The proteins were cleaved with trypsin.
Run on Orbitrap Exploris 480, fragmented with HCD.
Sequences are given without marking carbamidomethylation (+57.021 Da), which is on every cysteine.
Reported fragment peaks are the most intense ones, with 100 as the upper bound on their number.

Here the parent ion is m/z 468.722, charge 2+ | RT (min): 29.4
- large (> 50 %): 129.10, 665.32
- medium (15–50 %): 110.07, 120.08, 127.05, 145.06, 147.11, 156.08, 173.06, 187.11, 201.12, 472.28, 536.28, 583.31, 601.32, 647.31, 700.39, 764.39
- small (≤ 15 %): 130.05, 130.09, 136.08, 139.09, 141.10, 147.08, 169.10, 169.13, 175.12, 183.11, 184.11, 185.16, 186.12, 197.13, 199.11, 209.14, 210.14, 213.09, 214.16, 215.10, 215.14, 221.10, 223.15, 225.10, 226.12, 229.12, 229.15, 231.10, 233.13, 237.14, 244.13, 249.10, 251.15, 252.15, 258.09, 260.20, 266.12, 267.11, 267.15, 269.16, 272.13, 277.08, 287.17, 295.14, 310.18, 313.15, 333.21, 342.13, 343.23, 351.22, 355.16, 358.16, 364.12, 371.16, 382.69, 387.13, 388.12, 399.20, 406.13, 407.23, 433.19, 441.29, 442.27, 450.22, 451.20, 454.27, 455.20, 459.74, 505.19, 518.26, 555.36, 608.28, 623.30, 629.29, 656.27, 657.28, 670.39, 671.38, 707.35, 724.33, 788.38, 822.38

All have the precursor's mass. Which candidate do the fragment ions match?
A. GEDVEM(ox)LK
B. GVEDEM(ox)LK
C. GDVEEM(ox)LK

The answer is C, GDVEEM(ox)LK. Tally of matched b and y ions: 4 for A, 4 for B and 9 for C.

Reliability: almost certain, 99%
Peaks accounted for: 129.10 -> y(1)-H2O+; 130.09 -> y(1)-NH3+; 145.06 -> a(2)+; 147.11 -> y(1)+; 173.06 -> b(2)+; 244.13 -> a(3)+; 260.20 -> y(2)+; 272.13 -> b(3)+; 358.16 -> VEE internal; 382.69 -> y(6)++; 388.12 -> EEM(ox)-H2O internal; 406.13 -> EEM(ox) internal; 407.23 -> y(3)+; 472.28 -> y(4)-CH4SO+; 518.26 -> y(4)-H2O+; 536.28 -> y(4)+; 601.32 -> y(5)-CH4SO+; 647.31 -> y(5)-H2O+; 665.32 -> y(5)+; 700.39 -> y(6)-CH4SO+; 764.39 -> y(6)+